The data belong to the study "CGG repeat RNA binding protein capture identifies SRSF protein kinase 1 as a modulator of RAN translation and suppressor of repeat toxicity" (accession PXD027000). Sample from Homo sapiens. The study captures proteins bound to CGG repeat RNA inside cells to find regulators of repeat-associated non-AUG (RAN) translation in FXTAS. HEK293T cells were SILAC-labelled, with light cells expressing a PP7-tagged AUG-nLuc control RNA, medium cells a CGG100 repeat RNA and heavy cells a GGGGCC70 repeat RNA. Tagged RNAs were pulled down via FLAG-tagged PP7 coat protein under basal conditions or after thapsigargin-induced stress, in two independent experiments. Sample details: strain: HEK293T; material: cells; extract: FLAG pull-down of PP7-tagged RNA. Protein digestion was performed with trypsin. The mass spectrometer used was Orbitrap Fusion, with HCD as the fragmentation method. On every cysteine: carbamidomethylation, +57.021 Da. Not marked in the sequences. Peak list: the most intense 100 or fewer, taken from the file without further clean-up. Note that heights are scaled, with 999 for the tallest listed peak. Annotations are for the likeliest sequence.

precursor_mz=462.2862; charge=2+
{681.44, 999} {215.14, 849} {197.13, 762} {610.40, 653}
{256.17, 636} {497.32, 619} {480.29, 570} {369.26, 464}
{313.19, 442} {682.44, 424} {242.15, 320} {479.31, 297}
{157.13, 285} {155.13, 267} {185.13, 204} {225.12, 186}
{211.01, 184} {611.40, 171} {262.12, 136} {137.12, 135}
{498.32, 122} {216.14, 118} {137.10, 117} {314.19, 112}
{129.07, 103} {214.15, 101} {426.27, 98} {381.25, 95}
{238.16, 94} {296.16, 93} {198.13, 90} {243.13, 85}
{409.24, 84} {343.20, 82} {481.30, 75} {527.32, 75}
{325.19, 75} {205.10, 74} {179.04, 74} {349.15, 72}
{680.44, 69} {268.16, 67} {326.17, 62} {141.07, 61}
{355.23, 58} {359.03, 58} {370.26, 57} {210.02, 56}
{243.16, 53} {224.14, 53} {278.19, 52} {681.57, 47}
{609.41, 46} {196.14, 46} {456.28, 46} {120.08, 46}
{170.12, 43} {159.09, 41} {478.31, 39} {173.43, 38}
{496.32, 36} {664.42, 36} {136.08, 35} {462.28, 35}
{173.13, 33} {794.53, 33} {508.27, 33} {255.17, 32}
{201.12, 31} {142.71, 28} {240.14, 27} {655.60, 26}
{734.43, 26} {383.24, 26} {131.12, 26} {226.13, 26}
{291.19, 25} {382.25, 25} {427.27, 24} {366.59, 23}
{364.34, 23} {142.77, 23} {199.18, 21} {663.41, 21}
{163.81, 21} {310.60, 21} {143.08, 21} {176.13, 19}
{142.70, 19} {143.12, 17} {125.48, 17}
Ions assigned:
137.12	y(1)-H2O
155.13	y(1)
157.13	LA-CO internal
185.13	LA internal
214.15	LQ-CO internal
215.14	a(2)
216.14	a(2)+i
225.12	b(2)-H2O
226.13	b(2)-H2O+i
238.16	y(2)-H2O
242.15	LQ internal
243.13	b(2)
243.16	LQ internal+i
256.17	y(2)
296.16	b(3)-H2O
313.19	ALQ internal
314.19	ALQ internal+i
325.19	QIT-H2O internal
343.20	QIT internal
355.23	LQI internal
369.26	y(3)
370.26	y(3)+i
409.24	b(4)-H2O
426.27	LALQ internal
456.28	LQIT internal
462.28	prec(2+)
479.31	y(4)-H2O
480.29	y(4)-NH3
481.30	y(4)-NH3+i
497.32	y(4)
498.32	y(4)+i
610.40	y(5)
611.40	y(5)+i
664.42	y(6)-NH3
681.44	y(6)
682.44	y(6)+i
794.53	y(7)
Possible identities:
* ELALQITK(+8), probability 99%
Modified residues: a heavy SILAC label on K8
Precursor error: -0.0 ppm
Matched intensity: 73%
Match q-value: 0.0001
Source protein: Probable ATP-dependent RNA helicase DDX46 (DDX46, Q7L014)
Organism: Homo sapiens
Neutral mass: 922.558 Da
Residues the ladder does not order: none